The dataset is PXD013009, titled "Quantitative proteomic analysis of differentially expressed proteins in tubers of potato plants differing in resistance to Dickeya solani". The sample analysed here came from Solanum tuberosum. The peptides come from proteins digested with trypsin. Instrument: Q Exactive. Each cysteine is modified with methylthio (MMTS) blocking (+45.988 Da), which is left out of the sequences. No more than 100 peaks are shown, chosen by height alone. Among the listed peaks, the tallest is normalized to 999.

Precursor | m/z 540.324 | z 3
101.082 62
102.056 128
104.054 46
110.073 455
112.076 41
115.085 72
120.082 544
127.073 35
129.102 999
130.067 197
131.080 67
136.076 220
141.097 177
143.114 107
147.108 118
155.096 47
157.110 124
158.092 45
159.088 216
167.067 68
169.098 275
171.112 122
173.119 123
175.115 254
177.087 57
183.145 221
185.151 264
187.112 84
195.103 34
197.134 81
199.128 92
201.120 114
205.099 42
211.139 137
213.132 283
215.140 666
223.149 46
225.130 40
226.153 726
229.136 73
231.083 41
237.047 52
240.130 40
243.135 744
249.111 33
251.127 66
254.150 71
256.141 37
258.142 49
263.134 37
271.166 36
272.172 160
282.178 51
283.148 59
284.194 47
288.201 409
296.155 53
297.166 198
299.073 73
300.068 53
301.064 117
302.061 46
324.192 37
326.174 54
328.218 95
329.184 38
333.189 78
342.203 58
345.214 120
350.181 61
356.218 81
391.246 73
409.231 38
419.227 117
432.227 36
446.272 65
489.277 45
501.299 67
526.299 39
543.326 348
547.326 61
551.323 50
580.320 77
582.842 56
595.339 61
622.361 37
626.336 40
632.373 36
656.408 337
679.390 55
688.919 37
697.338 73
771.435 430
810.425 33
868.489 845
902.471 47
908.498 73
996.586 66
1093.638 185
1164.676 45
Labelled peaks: y8 868.489 | b2 243.135 | a2 215.140 | y7 771.435 | y5 543.326 | y6 656.408 | y10 1093.638 | immonium E 102.056 | y1-18 157.110 | b3 356.218 | y3 333.189 | y9 996.586 | y4 446.272 | y10^2 547.326 | int EIV 342.203 | y11^2 582.842 | int PDI 326.174 | int PKPDI 551.323 | y1-17 158.092 | y11 1164.676 | y5-17 526.299 | int EIV-18 324.192 | y13^2 688.919 | y12^2 632.373
Peptide matches: {"IEIVAPKPDIPLSAR": "99%"}
Modified residues: none | Chemical formula: C74H127N19O21 | Explained intensity: 33% | Backbone bonds with an ion: 11 of 14 | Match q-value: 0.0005 | Measured neutral mass: 1617.950 Da